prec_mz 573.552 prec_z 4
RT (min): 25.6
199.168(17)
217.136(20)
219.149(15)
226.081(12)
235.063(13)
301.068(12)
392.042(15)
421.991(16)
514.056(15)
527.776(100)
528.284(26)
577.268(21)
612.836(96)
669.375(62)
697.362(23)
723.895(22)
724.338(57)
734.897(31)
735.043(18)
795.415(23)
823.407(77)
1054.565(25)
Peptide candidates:
1) FRSGEFVMIGLPPREELGEK - 0.90
Chemical formula: C103H163N27O30S
Theoretical neutral mass: 2290.1780 Da
Intensity explained: 69%
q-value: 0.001
Organism: Caulobacter vibrioides
Measured neutral mass: 2290.179 Da
Ion assignments: y9++ (527.776), b5 (577.268), y11++ (612.836), y12++ (669.375), b6 (724.338), y13++ (734.897), a7 (795.415), b7 (823.407), y9 (1054.565)

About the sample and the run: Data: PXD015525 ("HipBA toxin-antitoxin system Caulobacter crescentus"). This one is from Caulobacter vibrioides NA1000. Sample conditions: strain: NA1000; material: cells; genotype: wild type; time: exponential phase; medium: PYE; extract: SCX fraction, IMAC phosphopeptide enrichment. Digest: trypsin. Fragment spectra were generated by HCD and measured on Q Exactive.